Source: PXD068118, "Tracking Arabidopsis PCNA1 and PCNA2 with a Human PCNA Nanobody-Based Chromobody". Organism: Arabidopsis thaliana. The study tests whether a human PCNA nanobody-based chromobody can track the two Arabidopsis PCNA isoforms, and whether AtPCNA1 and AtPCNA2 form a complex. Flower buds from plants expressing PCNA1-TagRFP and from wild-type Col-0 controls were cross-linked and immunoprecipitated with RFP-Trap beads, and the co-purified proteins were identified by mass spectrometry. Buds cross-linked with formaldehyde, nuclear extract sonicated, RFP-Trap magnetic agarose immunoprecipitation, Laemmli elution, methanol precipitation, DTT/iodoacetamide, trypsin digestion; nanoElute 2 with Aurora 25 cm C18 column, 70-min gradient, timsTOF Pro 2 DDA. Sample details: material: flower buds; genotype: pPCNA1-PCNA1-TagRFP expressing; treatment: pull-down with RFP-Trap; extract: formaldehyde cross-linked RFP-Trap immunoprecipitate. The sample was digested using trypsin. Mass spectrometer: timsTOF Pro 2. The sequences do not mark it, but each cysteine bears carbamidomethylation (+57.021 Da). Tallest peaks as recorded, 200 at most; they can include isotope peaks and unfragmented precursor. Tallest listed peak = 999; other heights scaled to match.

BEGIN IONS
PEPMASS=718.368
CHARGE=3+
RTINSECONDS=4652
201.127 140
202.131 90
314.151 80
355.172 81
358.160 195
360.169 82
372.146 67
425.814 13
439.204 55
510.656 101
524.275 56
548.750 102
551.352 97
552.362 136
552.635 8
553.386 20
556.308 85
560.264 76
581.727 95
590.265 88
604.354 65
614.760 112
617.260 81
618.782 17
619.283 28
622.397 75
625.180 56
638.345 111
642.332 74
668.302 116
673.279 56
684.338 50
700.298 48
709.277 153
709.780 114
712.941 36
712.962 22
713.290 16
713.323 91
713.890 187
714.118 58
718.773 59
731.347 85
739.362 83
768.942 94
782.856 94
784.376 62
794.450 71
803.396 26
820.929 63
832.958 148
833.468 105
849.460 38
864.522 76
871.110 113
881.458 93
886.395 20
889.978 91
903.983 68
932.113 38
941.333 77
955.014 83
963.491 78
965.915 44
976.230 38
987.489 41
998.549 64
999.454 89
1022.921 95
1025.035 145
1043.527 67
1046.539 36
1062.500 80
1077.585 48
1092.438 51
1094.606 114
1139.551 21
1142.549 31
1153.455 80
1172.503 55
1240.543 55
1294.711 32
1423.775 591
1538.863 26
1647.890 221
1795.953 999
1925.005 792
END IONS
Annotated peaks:
1795.953	y15
1925.005	y16
1423.775	y12
1647.890	y14-17
358.160	b3
832.958	y14^2+
201.127	a2
1094.606	y9
551.352	y4
768.942	y13^2+
713.323	b6-17
889.978	y15-17^2+
617.260	b5
864.522	y7
622.397	y5
642.332	y16^3+
604.354	y10^2+
1077.585	y9-17
1294.711	y11
1142.549	b10-18
Call: DLEMQIESLTEELAYLKK
Estimated confidence: very high
Formula: C95H157N21O33S | Calculated mass: 2152.0973 Da | Cleavages seen: 11 of 17 | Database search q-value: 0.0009 | Source protein: Keratin, type I cytoskeletal 10 (KRT10, P13645) | Taxon: Homo sapiens | Specificity: one end was not made by the enzyme | Order not shown by the fragments: D1-L2, T10-E11, E12-L13, Y15-K18